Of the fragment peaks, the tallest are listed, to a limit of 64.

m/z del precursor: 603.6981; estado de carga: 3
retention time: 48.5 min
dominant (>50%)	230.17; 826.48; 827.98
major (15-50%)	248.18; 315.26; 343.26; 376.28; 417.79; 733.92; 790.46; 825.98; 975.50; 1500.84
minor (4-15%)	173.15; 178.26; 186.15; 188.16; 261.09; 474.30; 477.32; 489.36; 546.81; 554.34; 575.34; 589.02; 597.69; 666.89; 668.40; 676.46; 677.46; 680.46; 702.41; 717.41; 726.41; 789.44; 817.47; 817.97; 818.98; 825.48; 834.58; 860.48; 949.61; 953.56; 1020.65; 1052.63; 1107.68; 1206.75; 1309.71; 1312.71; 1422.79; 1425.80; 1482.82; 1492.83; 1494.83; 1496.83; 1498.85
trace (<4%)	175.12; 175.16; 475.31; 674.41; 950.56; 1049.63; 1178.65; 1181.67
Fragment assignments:
y(1) +K(+229.16): 376.28
y(2) +T: 477.32
y(3) +K(+229.16): 834.58
y(3)²⁺: 417.79
y(4) +D: 949.61
y(4)²⁺: 475.31
y(5) +A: 1020.65
y(6) +S: 1107.68
y(6)²⁺: 554.34
y(7) +V: 1206.75
y(8)²⁺ +E: 668.40
y(9)²⁺ +M: 733.92
b(1) +(+229.16)-L: 343.26
b(2) +M: 474.30
b(4) +EV: 702.41
b(5) +S: 789.44
b(6) +A: 860.48
b(7) +D: 975.50
b(8)²⁺ +K(+229.16): 666.89
b(9)²⁺ +T: 717.41
a(1): 315.26
a(3): 575.34
a(4): 674.41
precursor-H2O³⁺: 597.69
whole tag: 230.17
What it could be: {"(+229.16)-LMEVSADK(+229.16)TK(+229.16)": 0.99}
Modified residues: a TMT 6/10/11-plex tag on the N-terminus, a TMT 6/10/11-plex tag on K8 and a TMT 6/10/11-plex tag on K10
Formula: C71[13C]12H144N15[15N]3O23S
Mass error: +2.1 ppm
From protein: Lupus La protein homolog (Ssb, G3GU92)
Location: 79-88
Taxon: Cricetulus griseus
Precursor neutral mass: 1808.072 Da
Residues whose order the peaks leave open: none

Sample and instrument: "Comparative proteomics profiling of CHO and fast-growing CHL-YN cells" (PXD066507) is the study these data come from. Sample species: Cricetulus griseus. The sample: tmt channels: CHO-K1-IgG cells, CHL-YN-IgG cells, lung tissue (triplicates); fraction: 24. Proteolysis: trypsin. The mass spectrometer used was Orbitrap Fusion Lumos, with HCD as the fragmentation method.